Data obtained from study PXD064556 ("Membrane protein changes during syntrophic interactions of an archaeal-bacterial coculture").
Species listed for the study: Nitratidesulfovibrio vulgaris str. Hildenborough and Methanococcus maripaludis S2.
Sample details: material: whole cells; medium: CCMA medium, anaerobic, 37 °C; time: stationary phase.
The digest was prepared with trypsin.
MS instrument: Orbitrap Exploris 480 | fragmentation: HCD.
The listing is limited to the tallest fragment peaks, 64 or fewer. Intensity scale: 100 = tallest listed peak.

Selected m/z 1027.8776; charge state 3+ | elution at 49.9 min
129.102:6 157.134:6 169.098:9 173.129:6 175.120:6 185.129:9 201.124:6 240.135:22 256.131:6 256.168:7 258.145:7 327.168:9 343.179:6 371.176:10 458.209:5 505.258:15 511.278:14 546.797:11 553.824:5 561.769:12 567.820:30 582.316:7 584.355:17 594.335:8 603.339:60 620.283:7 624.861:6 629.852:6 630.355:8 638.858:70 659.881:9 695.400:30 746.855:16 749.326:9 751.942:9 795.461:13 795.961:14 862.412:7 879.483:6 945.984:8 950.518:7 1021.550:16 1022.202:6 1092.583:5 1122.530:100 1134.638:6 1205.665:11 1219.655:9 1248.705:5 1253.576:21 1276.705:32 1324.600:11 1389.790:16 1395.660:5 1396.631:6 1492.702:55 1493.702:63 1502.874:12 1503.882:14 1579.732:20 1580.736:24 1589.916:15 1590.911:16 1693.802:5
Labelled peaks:
| m/z | ion |
|---|---|
| 175.120 | y1 |
| 505.258 | y4 |
| 620.283 | y5 |
| 749.326 | y6 |
| 862.412 | y7 |
| 1122.530 | y9 |
| 561.769 | y9^2 |
| 1253.576 | y10 |
| 1324.600 | y11 |
| 1395.660 | y12 |
| 1492.702 | y13 |
| 746.855 | y13^2 |
| 1579.732 | y14 |
| 185.129 | b2 |
| 256.168 | b3 |
| 584.355 | b6 |
| 1021.550 | b11 |
| 511.278 | b11^2 |
| 1134.638 | b12 |
| 567.820 | b12^2 |
| 1205.665 | b13 |
| 603.339 | b13^2 |
| 1276.705 | b14 |
| 638.858 | b14^2 |
| 1389.790 | b15 |
| 695.400 | b15^2 |
| 1502.874 | b16 |
| 751.942 | b16^2 |
| 1589.916 | b17 |
| 795.461 | b17^2 |
| 594.335 | b13-H2O^2 |
| 629.852 | b14-H2O^2 |
| 157.134 | a2 |
| 1248.705 | a14 |
| 1022.202 | p-NH3^3 |
| 169.098 | internal PA |
| 173.129 | internal LS-CO |
| 201.124 | internal LS |
| 240.135 | internal PAA |
| 256.131 | internal SPA |
| 327.168 | internal SPAA |
| 371.176 | internal PAAM |
| 630.355 | b14-H2O^2 M+1 |
| 795.961 | b17^2 M+1 |
| 1493.702 | y13 M+1 |
| 1503.882 | b16 M+1 |
| 1580.736 | y14 M+1 |
| 1590.911 | b17 M+1 |
Possible peptides:
1) ALAATRPGPADLAALLSPAAMPYLEDMAQR (confidence 0.99)
Modified residues: none; Calculated monoisotopic mass: 3080.5787 Da; Error: +10.5 ppm; Explained intensity: 89%; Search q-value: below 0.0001; Source protein: ThiH protein (thiH, Q72AA4); Measured neutral mass: 3080.611 Da; Residues the ladder does not order: A1-L2, A4-R6, P7-D11, P22-Y23, M27-Q29